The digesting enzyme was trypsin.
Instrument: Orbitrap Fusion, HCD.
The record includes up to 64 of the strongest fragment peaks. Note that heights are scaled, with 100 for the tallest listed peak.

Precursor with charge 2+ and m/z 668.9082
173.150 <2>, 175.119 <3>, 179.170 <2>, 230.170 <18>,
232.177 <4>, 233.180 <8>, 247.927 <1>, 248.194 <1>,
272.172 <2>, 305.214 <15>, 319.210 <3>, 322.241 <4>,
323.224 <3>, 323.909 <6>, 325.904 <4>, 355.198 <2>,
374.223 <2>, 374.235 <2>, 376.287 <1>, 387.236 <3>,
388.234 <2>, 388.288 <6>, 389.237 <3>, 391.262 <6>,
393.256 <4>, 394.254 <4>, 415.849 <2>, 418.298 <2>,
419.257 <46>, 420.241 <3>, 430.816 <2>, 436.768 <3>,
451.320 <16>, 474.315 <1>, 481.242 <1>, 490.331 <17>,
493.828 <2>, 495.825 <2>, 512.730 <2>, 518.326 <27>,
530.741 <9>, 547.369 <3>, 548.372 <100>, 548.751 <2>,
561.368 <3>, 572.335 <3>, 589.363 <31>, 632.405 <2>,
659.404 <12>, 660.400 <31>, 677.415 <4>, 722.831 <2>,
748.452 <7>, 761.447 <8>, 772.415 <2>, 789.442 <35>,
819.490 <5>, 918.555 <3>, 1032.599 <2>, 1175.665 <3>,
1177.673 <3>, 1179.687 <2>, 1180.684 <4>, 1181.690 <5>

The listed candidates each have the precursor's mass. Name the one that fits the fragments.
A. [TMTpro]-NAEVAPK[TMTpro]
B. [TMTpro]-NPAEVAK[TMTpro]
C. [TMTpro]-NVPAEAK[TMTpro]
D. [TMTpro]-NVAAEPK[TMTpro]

Candidate D: [TMTpro]-NVAAEPK[TMTpro]. Matched b and y ions per candidate: 5 for A, 3 for B, 5 for C and 11 for D.

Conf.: 0.99
Explained peaks:
305.214,whole tag
391.262,a1
419.257,b1
451.320,y1
490.331,a2
518.326,b2
548.372,y2
561.368,a3
572.335,b3-17
589.363,b3
632.405,a4
659.404,y3-18
660.400,b4
677.415,y3
748.452,y4
761.447,a5
772.415,b5-17
789.442,b5
819.490,y5
918.555,y6